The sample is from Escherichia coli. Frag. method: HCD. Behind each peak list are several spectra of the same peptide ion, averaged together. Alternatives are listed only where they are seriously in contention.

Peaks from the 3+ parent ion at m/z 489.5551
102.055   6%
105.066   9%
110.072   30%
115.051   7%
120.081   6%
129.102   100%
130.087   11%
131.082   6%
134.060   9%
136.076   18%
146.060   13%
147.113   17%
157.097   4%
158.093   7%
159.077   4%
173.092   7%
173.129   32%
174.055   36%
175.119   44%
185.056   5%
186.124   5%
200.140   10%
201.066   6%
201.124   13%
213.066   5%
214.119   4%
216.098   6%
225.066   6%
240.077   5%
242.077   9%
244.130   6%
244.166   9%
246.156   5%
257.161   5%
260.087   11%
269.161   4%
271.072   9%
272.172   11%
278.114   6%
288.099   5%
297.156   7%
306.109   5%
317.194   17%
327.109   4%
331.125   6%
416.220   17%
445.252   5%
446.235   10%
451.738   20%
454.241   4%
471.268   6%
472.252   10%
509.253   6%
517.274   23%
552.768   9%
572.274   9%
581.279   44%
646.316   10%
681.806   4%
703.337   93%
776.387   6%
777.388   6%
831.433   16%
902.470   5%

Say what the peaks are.
175.12 (y1) | 246.16 (y2) | 317.19 (y3) | 446.24 (y4) | 517.27 (y5) | 646.32 (y6) | 703.34 (y7) | 831.43 (y8) | 416.22 (y8++) | 902.47 (y9) | 451.74 (y9++) | 509.25 (y10++) | 552.77 (y11++) | 581.28 (y12++) | 306.11 (b2) | 158.09 (y1-NH3) | 572.27 (y12-H2O++) | 681.81 (y13-NH3++) | 288.10 (b2-H2O) | 278.11 (a2) | 186.12 (KG internal) | 200.14 (AK internal) | 242.08 (GSD-H2O internal) | 257.16 (AKG internal) | 260.09 (GSD internal) | 331.13 (GSDA internal) | 102.06 (imm(E))

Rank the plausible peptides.
SW[Dioxidation]GSDAKGEAEAAR [secure]